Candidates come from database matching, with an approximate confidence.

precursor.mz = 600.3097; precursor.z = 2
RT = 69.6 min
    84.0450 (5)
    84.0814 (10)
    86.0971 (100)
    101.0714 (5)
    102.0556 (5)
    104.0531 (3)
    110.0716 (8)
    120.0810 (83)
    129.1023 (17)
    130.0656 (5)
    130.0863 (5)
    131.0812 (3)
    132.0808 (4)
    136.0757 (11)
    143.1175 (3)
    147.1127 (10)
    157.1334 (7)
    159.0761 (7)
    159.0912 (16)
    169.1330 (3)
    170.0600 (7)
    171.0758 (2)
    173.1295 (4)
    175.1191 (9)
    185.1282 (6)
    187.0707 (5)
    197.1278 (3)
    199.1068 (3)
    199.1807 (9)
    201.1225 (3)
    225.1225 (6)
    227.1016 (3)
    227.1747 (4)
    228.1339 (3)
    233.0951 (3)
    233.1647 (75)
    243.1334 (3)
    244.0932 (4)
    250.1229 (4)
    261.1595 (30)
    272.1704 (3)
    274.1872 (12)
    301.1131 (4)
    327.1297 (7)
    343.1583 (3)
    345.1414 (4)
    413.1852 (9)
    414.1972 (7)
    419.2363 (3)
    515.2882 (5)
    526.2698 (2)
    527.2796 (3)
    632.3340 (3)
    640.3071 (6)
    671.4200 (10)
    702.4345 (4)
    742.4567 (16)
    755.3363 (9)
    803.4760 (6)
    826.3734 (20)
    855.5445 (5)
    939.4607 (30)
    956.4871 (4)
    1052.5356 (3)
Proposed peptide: FLLADNLYCK 99%
Monoisotopic mass: 1198.6056 Da | Error: -0.7 ppm | Bonds covered: 9 of 9 | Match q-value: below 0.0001 | From protein: Prefoldin subunit 3 (VBP1, P61758) | Precursor neutral mass: 1198.605 Da | Order taken from the database: none
Annotated peaks: 84.0814 = immonium K-17; 86.0971 = immonium L/I; 120.0810 = immonium F; 129.1023 = y1-18; 130.0863 = y1-17; 136.0757 = immonium Y; 147.1127 = y1; 157.1334 = int(LA-28); 159.0761 = int(AD-28); 185.1282 = int(LA); 187.0707 = int(AD); 199.1807 = int(LL-28); 227.1747 = int(LL); 228.1339 = int(NL); 233.0951 = y2-17; 233.1647 = a2; 250.1229 = y2; 261.1595 = b2; 301.1131 = int(ADN); 343.1583 = int(DNL); 413.1852 = y3; 414.1972 = int(LADN); 526.2698 = y4; 640.3071 = y5; 755.3363 = y6; 826.3734 = y7; 939.4607 = y8; 1052.5356 = y9

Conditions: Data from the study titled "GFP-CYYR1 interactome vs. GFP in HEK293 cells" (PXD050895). In terms of species, the sample is from Homo sapiens. The sample: strain: HEK293; material: cell lysate; extract: GFP-Trap affinity pull-down. Digest: trypsin. Instrument used: Q Exactive HF-X. Fragmentation used: HCD.